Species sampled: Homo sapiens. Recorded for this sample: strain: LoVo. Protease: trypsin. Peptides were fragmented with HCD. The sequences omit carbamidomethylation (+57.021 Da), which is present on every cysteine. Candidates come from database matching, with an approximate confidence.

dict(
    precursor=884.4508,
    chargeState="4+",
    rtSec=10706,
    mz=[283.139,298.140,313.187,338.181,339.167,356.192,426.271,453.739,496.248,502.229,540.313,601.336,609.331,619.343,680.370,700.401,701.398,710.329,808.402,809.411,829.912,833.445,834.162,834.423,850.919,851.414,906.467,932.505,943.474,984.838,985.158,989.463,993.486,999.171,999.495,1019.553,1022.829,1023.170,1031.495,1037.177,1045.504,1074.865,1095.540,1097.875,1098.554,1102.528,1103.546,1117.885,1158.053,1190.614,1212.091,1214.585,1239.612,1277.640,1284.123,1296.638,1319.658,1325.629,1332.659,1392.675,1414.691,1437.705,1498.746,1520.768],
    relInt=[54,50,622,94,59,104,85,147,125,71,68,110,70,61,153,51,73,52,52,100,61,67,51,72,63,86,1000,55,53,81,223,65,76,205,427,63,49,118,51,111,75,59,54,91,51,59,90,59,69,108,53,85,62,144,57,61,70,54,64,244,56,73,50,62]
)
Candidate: [Carbamyl]-AIQINPAFADAHSNLASIHKDSGNIPEAIASYR
Confidence in the match: good, 85%
Error: +2.5 ppm
Cleavages seen: 14 of 32
Source protein: UDP-N-acetylglucosamine--peptide N-acetylglucosaminyltransferase 110 kDa subunit (OGT, O15294)
Precursor neutral mass: 3533.774 Da
Order taken from the database: A1-Q3, A7-H19, G23-N24, E27-A28, A30-S31, Y32-R33
Annotated peaks: 283.139 = internal NPA, 298.140 = internal PEA, 338.181 = y2, 339.167 = b3-NH3, 356.192 = b3, 453.739 = y8 2+, 496.248 = y4, 502.229 = internal PAFAD, 609.331 = y5, 680.370 = b6, 809.411 = y7, 906.467 = y8, 984.838 = y28 3+, 999.495 = b19-NH3 2+, 1019.553 = y9, 1022.829 = y29 3+, 1023.170 = y29 3+ M+1, 1190.614 = y11, 1277.640 = y12, 1392.675 = y13, 1520.768 = y14